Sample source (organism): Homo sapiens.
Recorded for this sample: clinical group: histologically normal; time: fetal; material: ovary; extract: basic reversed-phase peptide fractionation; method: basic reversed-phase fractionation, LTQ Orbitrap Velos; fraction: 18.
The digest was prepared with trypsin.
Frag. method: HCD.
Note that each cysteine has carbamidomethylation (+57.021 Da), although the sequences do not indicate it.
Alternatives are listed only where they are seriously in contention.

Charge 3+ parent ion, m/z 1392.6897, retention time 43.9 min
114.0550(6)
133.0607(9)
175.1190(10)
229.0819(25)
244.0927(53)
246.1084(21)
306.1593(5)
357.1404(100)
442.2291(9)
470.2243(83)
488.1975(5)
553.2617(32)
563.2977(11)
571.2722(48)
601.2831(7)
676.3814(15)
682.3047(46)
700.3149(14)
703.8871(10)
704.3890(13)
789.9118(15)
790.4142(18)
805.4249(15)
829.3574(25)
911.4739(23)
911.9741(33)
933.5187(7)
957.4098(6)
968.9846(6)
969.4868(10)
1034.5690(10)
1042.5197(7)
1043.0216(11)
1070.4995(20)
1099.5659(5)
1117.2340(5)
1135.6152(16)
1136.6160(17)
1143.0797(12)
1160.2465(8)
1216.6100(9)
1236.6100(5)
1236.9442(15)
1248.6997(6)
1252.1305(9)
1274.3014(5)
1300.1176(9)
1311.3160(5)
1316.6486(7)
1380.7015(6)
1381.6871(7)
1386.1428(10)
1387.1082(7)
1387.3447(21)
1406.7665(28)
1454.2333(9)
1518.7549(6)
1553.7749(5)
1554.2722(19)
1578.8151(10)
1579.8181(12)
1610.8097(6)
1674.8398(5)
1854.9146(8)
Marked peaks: b1 at 114.0550, y1 at 175.1190, b2 at 229.0819, internal-DQ at 244.0927, y2 at 306.1593, b3 at 357.1404, a4 at 442.2291, b4 at 470.2243, internal-TEEQ at 488.1975, b5-H2O at 553.2617, y5 at 563.2977, b5 at 571.2722, y6 at 676.3814, b6-H2O at 682.3047, b6 at 700.3149, y13^2+ at 703.8871, y13^2+ 13C at 704.3890, y15^2+ at 789.9118, y15^2+ 13C at 790.4142, y7 at 805.4249, b7 at 829.3574, y17^2+ at 911.4739, y17^2+ 13C at 911.9741, y8 at 933.5187, b8 at 957.4098, y18^2+ at 968.9846, y18^2+ 13C at 969.4868, y9 at 1034.5690, y19^2+ at 1042.5197, y19^2+ 13C at 1043.0216, b9 at 1070.4995, y10 at 1135.6152, y10 13C at 1136.6160, y11 at 1248.6997, y13 at 1406.7665, y28^2+ at 1553.7749, y15 at 1578.8151, y15 13C at 1579.8181
Best candidate: (+42.01)-ADQLTEEQIAEFKEAFSLFDKDGDGTITTKELGTVMR
Probability: 99%
Lower-ranked matches: none found
PTMs: acetylation on the N-terminus | Formula: C182H287N45O65S | Mass error: +5.2 ppm | Intensity explained: 77% | Measured neutral mass: 4175.047 Da